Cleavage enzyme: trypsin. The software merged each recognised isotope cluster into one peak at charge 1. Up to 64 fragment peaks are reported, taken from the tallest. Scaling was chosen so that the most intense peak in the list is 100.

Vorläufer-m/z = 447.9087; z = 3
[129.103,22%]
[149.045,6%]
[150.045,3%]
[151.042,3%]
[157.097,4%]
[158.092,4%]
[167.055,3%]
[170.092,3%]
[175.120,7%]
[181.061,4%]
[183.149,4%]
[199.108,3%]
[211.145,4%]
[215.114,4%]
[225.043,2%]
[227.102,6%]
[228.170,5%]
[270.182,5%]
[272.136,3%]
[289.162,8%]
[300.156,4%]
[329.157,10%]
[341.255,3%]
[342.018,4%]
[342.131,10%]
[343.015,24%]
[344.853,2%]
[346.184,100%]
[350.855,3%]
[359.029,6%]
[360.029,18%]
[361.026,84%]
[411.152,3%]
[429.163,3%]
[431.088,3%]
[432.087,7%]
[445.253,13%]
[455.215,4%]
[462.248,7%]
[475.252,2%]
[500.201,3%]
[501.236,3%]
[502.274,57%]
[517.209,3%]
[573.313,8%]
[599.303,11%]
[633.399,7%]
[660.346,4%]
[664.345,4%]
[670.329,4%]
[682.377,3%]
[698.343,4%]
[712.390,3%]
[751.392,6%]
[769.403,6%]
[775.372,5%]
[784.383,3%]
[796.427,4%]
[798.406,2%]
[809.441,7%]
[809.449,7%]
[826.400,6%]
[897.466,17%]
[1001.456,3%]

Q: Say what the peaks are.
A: 129.103 (GV-CO internal), 157.097 (GV internal), 158.092 (y_1-NH3), 175.120 (y_1), 199.108 (PE-CO internal), 211.145 (b_2-NH3), 215.114 (y_2-NH3), 227.102 (PE internal), 228.170 (b_2), 272.136 (y_3-NH3), 289.162 (y_3), 329.157 (y_4-NH3), 341.255 (b_3), 342.131 (PED internal), 346.184 (y_4), 429.163 (PEDS internal), 445.253 (y_5), 455.215 (LPED internal), 500.201 (PEDSA internal), 501.236 (y_11 2+), 502.274 (y_6), 573.313 (y_7), 660.346 (y_8), 682.377 (b_6), 751.392 (b_7-H2O), 769.403 (b_7), 775.372 (y_9), 897.466 (b_9), 1001.456 (y_11)

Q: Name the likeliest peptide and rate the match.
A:
  VKLPEDSAGVGGGR | very strong, 99%

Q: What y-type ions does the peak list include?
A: y1, y3, y4, y5, y6, y7, y8, y9 and y11.

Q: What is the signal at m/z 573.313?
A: m/z 573.313 is due to y_7, that is, the last 7 residues (AGVGGGR), charge 1+.

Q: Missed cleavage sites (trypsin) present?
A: 1 in total, after K2.

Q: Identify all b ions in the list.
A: b2, b3, b6, b7 and b9.